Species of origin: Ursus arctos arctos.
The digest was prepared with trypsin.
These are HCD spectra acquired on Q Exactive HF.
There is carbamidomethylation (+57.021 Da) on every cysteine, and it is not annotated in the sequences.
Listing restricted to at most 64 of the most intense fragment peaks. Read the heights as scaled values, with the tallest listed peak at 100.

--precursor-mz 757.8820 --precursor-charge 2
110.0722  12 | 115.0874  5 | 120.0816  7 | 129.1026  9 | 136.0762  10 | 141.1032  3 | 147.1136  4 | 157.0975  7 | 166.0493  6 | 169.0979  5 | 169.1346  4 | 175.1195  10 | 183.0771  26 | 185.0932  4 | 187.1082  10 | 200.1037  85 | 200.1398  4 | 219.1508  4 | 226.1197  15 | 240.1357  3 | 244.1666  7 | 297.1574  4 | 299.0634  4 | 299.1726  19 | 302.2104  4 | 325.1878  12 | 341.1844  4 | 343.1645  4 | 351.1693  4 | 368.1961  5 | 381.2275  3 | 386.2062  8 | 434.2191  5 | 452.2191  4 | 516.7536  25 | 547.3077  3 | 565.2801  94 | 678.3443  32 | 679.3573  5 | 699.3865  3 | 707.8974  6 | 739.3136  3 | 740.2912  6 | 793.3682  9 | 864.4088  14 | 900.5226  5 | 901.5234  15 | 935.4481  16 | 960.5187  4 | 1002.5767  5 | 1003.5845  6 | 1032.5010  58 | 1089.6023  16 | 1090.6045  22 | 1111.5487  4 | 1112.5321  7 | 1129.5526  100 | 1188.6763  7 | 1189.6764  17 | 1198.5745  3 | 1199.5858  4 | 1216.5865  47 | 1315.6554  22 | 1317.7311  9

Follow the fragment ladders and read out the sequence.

The neutral mass calculated from the precursor m/z 757.8820 and charge 2+ is 1513.749 Da.

We read the y series from the C-terminus, starting from water plus a proton (19.018):
y1 175.1195: +156.1017 = R
y3 434.2191: +259.0996 = tentatively C(+57.02) + V, or M + Q, order unknown
y4 547.3077: +113.0886 = L/I
y5 678.3443: +131.0366 = M
y6 793.3682: +115.0239 = D
y7 864.4088: +71.0406 = A
y8 935.4481: +71.0393 = A
y9 1032.5010: +97.0529 = P
y10 1129.5526: +97.0516 = P
y11 1216.5865: +87.0339 = S
y12 1315.6554: +99.0689 = V
From the last y ion to the whole peptide (MH+): 199.10 = tentatively A + Q, order unknown

b ladder, starting at 1.007 for a proton, read from the N-terminus:
b2 200.1037: +199.0964 = tentatively A + Q, order unknown
b3 299.1726: +99.0689 = V
b4 386.2062: +87.0336 = S

Partial sequence: [199.0964]VSPPAADML[259.0996]R. Any L could be I.

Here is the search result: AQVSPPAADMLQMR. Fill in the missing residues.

199.0964 = AQ (calculated 199.096)
259.0996 = QM (calculated 259.099)
Peptide mass: 1513.738 Da (calculated).

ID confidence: confident
Identified fragments:
internal PA-28	141.1032
internal SP-28	157.0975
internal PA	169.0979
y(1)	175.1195
b(2)-17	183.0771
internal SP	185.0932
internal VS	187.1082
b(2)	200.1037
internal PAA	240.1357
b(3)	299.1726
b(4)-18	368.1961
b(4)	386.2062
y(3)	434.2191
internal PPAAD	452.2191
y(9)^2	516.7536
y(4)	547.3077
y(10)^2	565.2801
y(5)	678.3443
y(6)	793.3682
y(7)	864.4088
y(8)	935.4481
y(9)	1032.5010
y(10)-18	1111.5487
y(10)-17	1112.5321
y(10)	1129.5526
y(11)-18	1198.5745
y(11)-18 M+1	1199.5858
y(11)	1216.5865
y(12)	1315.6554